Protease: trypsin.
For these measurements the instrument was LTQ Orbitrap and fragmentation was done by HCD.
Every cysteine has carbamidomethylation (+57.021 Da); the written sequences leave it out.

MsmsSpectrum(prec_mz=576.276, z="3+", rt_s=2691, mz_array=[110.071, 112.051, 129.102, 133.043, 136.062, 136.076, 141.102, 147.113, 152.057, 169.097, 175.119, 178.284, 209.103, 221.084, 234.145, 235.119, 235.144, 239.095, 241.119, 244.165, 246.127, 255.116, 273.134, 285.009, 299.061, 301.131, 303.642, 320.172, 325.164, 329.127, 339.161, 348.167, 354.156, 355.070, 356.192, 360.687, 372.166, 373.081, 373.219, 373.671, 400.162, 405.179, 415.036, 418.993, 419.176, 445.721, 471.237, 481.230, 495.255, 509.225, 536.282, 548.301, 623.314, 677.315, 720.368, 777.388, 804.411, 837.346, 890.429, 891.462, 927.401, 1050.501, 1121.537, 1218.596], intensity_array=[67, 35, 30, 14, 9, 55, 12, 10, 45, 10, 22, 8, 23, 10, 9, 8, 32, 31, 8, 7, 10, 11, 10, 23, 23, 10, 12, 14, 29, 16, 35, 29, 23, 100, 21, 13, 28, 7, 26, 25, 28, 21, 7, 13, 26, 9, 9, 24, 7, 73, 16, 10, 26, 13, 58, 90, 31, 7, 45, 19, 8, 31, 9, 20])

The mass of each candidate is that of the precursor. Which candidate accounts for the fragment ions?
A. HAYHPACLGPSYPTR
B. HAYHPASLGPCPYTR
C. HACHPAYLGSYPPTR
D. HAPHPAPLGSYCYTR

Choice A, HAYHPACLGPSYPTR. Matching b and y ions: 19 for A, 12 for B, 8 for C and 2 for D.

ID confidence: confident, 99%
Fragment matches:
110.07: immonium H
133.04: immonium C(cam)
136.08: immonium Y
141.10: internal-PA-CO
169.10: internal-PA
175.12: y1
209.10: b2
235.12: internal-HP
255.12: b4++
273.13: internal-YH-CO
301.13: internal-YH
303.64: b5++
329.13: internal-PAC
339.16: b6++
354.16: b3-H2O
356.19: y3-NH3
360.69: y6++
372.17: b3
373.22: y3
405.18: internal-GPSY
419.18: b7++
481.23: a4
509.23: b4
536.28: y4
623.31: y5
677.32: b6
720.37: y6
777.39: y7
837.35: b7
1050.50: y9
1121.54: y10
1218.60: y11